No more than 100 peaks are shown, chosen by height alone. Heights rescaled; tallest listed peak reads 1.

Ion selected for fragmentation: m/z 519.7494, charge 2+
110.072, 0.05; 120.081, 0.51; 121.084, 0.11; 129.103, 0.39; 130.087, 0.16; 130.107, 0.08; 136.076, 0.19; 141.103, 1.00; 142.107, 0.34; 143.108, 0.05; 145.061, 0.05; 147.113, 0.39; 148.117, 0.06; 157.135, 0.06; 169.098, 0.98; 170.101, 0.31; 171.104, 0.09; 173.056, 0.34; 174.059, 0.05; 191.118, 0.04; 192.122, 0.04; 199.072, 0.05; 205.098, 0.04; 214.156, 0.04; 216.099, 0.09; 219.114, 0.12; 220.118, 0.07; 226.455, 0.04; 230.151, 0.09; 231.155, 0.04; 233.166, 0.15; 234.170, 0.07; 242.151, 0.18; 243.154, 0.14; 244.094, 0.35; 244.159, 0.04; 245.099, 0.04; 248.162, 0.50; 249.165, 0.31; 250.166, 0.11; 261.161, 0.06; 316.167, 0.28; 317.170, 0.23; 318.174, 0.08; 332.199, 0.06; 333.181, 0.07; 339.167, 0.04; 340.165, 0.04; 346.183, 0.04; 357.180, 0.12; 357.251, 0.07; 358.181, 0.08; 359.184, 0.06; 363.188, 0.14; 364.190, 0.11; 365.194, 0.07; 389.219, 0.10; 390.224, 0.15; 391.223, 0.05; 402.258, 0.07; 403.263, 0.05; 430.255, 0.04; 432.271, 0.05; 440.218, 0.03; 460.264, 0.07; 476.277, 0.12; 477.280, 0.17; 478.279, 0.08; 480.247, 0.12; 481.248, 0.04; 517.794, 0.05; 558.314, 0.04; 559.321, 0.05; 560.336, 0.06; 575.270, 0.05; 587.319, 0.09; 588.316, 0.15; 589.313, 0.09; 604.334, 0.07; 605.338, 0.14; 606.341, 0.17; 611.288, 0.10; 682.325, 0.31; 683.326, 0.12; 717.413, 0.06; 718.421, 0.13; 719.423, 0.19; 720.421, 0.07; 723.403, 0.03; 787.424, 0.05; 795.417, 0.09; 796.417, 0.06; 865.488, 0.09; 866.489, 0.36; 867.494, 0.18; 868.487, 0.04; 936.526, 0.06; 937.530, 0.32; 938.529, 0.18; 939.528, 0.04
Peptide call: DGAIAMFGEK
Match confidence: 0.99
Molecular formula: C45H71N11O15S
Error: -0.9 ppm
Bond coverage: 7 of 9
Precursor neutral mass: 1037.484 Da
Order not fixed by the main ion series: D1-G2, G8-E9
Assigned peaks: 120.081 is F immonium; 121.084 is F immonium+i; 129.103 is y1-H2O; 130.087 is y1-NH3; 130.107 is y1-H2O+i; 145.061 is a2; 147.113 is y1; 148.117 is y1+i; 173.056 is b2; 174.059 is b2+i; 216.099 is a3; 242.151 is GAI internal; 244.094 is b3; 245.099 is b3+i; 333.181 is y3; 339.167 is b4-H2O; 357.180 is b4; 480.247 is y4; 481.248 is y4+i; 611.288 is y5; 682.325 is y6; 683.326 is y6+i; 795.417 is y7; 796.417 is y7+i

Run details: The sample was digested using trypsin. Peptide fragmentation: HCD.